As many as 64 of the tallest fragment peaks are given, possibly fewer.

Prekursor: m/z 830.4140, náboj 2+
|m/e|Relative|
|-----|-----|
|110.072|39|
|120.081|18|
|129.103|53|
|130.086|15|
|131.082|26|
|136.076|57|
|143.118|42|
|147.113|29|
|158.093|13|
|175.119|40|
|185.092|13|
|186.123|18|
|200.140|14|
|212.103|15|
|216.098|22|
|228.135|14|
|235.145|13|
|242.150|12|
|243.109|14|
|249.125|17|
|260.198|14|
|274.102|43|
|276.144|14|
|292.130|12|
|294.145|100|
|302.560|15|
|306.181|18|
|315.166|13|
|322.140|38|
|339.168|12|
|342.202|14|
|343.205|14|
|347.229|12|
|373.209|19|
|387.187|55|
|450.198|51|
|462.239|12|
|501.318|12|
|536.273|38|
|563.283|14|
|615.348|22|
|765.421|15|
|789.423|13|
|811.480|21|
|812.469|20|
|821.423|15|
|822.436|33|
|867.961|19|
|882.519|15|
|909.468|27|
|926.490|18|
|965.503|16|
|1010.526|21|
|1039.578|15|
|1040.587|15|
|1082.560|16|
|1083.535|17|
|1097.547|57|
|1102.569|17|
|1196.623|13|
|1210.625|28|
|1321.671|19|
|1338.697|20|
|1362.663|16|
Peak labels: 129.103 = y1-18 | 130.086 = y1-17 | 131.082 = a1 | 136.076 = immonium Y | 147.113 = y1 | 260.198 = y2 | 294.145 = a2 | 322.140 = b2 | 347.229 = y3 | 450.198 = b3 | 563.283 = b4 | 765.421 = y7 | 822.436 = y8 | 909.468 = y9 | 1097.547 = y11 | 1210.625 = y12 | 1321.671 = y13-17 | 1338.697 = y13
Candidate: (cam)-TYQLSTSGPYGTSLK
Estimated confidence: 65%
Precursor neutral mass: 1658.813 Da

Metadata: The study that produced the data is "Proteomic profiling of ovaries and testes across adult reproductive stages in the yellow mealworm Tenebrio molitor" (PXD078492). The sample is from Tenebrio molitor. Digestion enzyme: trypsin. Which instrument and fragmentation? Q Exactive HF and HCD.